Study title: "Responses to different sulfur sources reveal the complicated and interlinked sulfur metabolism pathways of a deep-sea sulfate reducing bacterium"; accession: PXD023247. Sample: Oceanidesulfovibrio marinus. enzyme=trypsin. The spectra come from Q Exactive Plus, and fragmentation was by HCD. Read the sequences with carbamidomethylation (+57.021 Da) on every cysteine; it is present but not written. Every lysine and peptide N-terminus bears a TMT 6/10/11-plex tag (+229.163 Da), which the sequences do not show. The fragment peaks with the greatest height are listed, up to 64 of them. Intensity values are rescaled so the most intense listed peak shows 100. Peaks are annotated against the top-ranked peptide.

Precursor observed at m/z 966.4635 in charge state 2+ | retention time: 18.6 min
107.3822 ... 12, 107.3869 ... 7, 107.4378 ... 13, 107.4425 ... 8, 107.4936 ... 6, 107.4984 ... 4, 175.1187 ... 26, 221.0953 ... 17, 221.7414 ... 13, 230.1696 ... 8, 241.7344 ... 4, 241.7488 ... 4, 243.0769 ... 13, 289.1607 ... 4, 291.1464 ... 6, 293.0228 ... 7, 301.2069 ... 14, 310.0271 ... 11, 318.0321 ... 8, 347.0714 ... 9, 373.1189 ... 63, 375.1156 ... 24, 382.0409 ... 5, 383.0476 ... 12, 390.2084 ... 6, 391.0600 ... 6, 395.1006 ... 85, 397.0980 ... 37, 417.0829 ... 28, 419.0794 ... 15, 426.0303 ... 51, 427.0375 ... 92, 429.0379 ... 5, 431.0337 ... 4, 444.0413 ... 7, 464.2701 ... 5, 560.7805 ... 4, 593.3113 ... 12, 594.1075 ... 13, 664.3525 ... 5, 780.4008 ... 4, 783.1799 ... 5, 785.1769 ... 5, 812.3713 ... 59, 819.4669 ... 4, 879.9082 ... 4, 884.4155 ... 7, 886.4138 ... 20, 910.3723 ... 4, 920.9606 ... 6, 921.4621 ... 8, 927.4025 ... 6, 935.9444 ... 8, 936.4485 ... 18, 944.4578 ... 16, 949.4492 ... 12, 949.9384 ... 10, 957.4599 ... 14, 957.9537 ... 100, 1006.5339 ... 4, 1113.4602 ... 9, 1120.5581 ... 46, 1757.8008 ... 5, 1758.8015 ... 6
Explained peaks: 175.12: y1, 230.17: cleaved tag, 289.16: y2, 301.21: b1, 390.21: y3, 560.78: b8^2+, 812.37: y6, 819.47: b5, 910.37: y7-NH3, 927.40: y7, 957.46: parent-H2O^2+, 957.95: parent-NH3^2+, 1113.46: y9, 1120.56: b8, 1757.80: b13, 1758.80: b13 M+1
Matches:
  ATNFRGEDYCVTNR - very high
Modifications: only the fixed ones; Calculated monoisotopic mass: 1930.9158 Da; Protein match: Adenylyl-sulfate reductase subunit alpha (DQK91_00230, A0A6P1ZPA3); Species: Oceanidesulfovibrio marinus